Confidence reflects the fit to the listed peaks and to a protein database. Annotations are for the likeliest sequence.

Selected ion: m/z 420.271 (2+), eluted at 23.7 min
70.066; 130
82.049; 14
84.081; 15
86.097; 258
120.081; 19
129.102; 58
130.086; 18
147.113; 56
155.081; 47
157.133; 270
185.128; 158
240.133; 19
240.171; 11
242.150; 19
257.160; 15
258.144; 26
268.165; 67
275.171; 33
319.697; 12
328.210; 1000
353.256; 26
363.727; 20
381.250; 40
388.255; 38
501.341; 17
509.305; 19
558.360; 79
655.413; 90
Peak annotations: 70.066 (imm P); 84.081 (imm K-NH3); 86.097 (imm L/I); 129.102 (y1-H2O); 130.086 (y1-NH3); 147.113 (y1); 155.081 (int. PG); 157.133 (a2); 185.128 (b2); 242.150 (int. IQ); 257.160 (y2-H2O); 258.144 (y2-NH3); 268.165 (int. PGI); 275.171 (y2); 319.697 (y6-NH3^2+); 328.210 (y6^2+); 363.727 (y7^2+); 381.250 (int. PGII); 388.255 (y3); 501.341 (y4); 509.305 (int. PGIIQ); 558.360 (y5); 655.413 (y6)
Potential peptides:
1. LAPGIIQK | 99%
Modifications: none
Formula: C39H70N10O10
Cleavages seen: 7 of 7
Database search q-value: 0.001
Source protein: Calponin-homology (CH) domain-containing protein (PSYICH_LOCUS6789, A0A9P0GE06)
Residues: 58-65
Taxon: Psylliodes chrysocephalus
Neutral mass: 838.527 Da
Residues the ladder does not order: none

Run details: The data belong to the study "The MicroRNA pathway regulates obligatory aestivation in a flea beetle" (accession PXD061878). Derived from Psylliodes chrysocephalus. Conditions of this sample: material: whole body, adult females (pool of 4). Proteins were digested with trypsin. MS2 spectra: HCD, acquired on Q Exactive.